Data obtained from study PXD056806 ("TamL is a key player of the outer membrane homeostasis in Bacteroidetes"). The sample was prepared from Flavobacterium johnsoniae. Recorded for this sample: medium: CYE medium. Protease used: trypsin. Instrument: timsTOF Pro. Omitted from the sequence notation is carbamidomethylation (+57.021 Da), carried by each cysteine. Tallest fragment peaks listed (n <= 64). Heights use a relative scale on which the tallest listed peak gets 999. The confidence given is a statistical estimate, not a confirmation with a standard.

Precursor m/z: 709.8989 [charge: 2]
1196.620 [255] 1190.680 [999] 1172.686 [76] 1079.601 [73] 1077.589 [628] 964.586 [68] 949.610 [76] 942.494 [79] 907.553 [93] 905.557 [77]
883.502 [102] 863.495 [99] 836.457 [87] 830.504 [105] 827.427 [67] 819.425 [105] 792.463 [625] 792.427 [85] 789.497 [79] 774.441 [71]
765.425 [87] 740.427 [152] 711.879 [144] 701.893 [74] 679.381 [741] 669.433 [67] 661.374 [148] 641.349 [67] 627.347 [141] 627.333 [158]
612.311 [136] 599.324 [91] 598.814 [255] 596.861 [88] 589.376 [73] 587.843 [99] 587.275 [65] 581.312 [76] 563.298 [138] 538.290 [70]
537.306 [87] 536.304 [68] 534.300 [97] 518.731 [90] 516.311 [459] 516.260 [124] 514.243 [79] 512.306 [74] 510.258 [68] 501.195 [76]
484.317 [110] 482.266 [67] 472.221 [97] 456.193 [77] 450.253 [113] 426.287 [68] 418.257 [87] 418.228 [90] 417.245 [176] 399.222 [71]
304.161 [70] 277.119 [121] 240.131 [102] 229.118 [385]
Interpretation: VELN(+0.98)GLLYVIER
Probability: 98%
Formula: C65H107N15O20
Mass error: +1.1 ppm
Share of listed intensity explained: 51%
Backbone bonds with an ion: 8 of 11
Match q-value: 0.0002
Order not fixed by the main ion series: V1-E2, N4-G5, E11-R12
Explained peaks: 304.161 -> y2, 417.245 -> y3, 516.311 -> y4, 679.381 -> y5, 792.463 -> y6, 905.557 -> y7, 1077.589 -> y9, 1190.680 -> y10, 229.118 -> b2, 514.243 -> b5, 627.333 -> b6, 740.427 -> b7, 661.374 -> y5-H2O, 774.441 -> y6-H2O, 1172.686 -> y10-H2O, 399.222 -> LN(+0.98)GL internal